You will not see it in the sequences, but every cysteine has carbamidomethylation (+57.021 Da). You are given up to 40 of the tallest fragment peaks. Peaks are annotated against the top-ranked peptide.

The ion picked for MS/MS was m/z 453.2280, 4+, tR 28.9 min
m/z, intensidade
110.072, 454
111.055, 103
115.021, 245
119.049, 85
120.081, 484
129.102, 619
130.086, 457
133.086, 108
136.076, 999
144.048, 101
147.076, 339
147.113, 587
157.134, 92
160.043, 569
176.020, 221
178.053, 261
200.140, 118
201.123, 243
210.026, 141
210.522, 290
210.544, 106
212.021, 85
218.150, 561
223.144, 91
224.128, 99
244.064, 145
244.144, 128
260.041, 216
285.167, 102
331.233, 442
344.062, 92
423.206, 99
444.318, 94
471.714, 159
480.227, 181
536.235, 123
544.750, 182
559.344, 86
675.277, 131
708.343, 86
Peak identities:
ion	m/z
y1 +K	147.113
y2 +A	218.150
y3 +L	331.233
y4 +I	444.318
y5 +D	559.344
b2 +QR	285.167
b5 +YPY	708.343
b6++ +H	423.206
b7++ +N	480.227
b8++ +E	544.750
y1-H2O	129.102
y1-NH3	130.086
y2-H2O	200.140
y2-NH3	201.123
b7-NH3++	471.714
b8-NH3++	536.235
b10-NH3++	675.277
immonium H	110.072
immonium Y	136.076
Match: QRYPYHNEYDILAK
Certainty: 0.99
Alternatives: n/a
Chemical formula: C83H120N22O24 | Calculated mass: 1808.8846 Da | Mass error: -0.9 ppm | Share of listed intensity explained: 59% | Bond coverage: 10 of 13 | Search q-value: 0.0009 | Protein: VWFA domain-containing protein (BOX15_Mlig022224g1, A0A267GJ37) | Species: Macrostomum lignano | Residues whose order the peaks leave open: Q1-R2, Y3-Y5

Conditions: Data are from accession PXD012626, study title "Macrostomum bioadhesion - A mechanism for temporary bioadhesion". The sample was taken from Macrostomum lignano. Sample conditions: strain: DV1; material: adhesive footprints. Proteolysis: trypsin. Instrument and fragmentation method: Q Exactive, HCD.